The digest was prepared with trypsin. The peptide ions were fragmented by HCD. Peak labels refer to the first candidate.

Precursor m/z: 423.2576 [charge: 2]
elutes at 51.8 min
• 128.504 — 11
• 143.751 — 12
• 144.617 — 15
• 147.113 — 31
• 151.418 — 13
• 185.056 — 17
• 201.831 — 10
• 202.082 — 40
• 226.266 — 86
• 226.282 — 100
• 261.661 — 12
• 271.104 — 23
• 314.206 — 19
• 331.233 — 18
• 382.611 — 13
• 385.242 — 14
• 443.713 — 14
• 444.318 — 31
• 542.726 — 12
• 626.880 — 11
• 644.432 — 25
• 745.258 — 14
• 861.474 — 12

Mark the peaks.
- y1 +K, 147.113
- y3 +AI, 331.233
- y4 +L, 444.318
- y6 +SL, 644.432
- b2 +SN, 202.082
- y3-NH3, 314.206
- b2-NH3, 185.056
- b3-H2O, 271.104
- int. SLLA, 385.242

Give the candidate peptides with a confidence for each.
SNSLLAIK, near certain, 98%

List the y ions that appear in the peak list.
y1, y3, y4 and y6.

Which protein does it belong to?
Uncharacterized protein (CHLRE_17g744147v5, A0A2K3CS00, Chlamydomonas reinhardtii), residues 2104 to 2111.